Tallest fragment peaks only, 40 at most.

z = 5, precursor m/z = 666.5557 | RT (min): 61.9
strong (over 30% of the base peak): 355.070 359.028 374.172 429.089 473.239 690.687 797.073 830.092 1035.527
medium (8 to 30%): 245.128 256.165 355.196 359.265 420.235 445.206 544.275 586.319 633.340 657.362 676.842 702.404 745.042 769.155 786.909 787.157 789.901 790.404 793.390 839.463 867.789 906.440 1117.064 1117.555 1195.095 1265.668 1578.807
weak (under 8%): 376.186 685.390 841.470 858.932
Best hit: AIAPFEVLVGVYPEKHPESPSLEHDIDVLK
Posterior probability: 90%
Modified residues: none | Bond coverage: 11 of 29 | Measured neutral mass: 3327.742 Da
Assignments:
int. PF 245.128
b3 256.165
int. PEK 355.196
y3 359.265
int. PFE 374.172
int. FEV 376.186
y7++ 420.235
int. APFE 445.206
int. PFEV 473.239
int. PFEVL 586.319
y11++ 633.340
int. PFEVLV 685.390
y18+++ 690.687
y6 702.404
y19+++ 745.042
y14++ 789.901
y14++ isotope 790.404
y21+++ 797.073
y22+++ 830.092
y7 839.463
y23+++ 867.789
y18++ 1035.527
y19++ 1117.064
y21++ 1195.095
y11 1265.668
y14 1578.807

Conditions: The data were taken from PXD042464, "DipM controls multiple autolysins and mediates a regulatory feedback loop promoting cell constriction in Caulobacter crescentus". The biological material was derived from Caulobacter vibrioides. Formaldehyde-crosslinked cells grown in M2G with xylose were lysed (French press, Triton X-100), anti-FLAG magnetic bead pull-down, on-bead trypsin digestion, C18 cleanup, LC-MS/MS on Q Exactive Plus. Peptides were generated by digestion with trypsin. Acquisition: HCD on Q Exactive Plus.